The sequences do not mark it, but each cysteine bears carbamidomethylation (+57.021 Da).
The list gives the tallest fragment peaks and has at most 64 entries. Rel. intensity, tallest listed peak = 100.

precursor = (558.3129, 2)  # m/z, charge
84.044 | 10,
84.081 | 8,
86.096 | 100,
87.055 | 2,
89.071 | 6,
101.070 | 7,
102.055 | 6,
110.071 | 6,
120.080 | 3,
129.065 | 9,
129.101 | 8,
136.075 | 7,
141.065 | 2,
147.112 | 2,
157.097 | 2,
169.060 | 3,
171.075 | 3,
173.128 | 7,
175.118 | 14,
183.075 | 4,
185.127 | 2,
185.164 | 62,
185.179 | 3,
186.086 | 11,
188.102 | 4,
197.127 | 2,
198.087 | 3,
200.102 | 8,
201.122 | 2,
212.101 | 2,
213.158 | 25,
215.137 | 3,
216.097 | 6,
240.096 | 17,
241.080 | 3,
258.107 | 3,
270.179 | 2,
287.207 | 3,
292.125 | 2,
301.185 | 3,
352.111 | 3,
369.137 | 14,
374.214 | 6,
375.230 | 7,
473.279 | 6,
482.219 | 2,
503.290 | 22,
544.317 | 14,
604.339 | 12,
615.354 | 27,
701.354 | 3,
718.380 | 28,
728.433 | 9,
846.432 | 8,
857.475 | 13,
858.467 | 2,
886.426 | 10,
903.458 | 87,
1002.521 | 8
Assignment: IVGQNTGASLR, very high, 99%
Molecular formula: C46H82N16O16 | Precursor mass error: +1.6 ppm | Intensity explained: 70% | Bond coverage: 8 of 10 | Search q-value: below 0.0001 | From protein: Threonine synthase-like 1 (Thnsl1, Q8BH55) | Taxon: Mus musculus | Order taken from the database: G7-A8, S9-L10
Fragment annotation: {"immonium Q-NH3": 84.044, "immonium L/I": 86.096, "immonium N": 87.055, "immonium Q": 101.070, "GA internal": 129.065, "VG-CO internal": 129.101, "VG internal": 157.097, "SL-CO internal": 173.128, "y1": 175.118, "a2": 185.164, "GQ internal": 186.086, "NT-CO internal": 188.102, "NT-H2O internal": 198.087, "SL internal": 201.122, "b2": 213.158, "NT internal": 216.097, "b3": 270.179, "y3": 375.230, "y5": 503.290, "y6": 604.339, "y7-NH3": 701.354, "y7": 718.380, "y8": 846.432, "y9-NH3": 886.426, "y9": 903.458, "y10": 1002.521}

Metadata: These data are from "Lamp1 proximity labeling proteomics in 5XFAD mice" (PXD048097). Source organism: Mus musculus. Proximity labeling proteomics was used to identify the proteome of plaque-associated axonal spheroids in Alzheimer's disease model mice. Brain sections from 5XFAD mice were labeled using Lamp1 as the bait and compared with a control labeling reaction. Peptides were produced with trypsin as the protease. The measurements used Q Exactive as the mass spectrometer and HCD for fragmentation.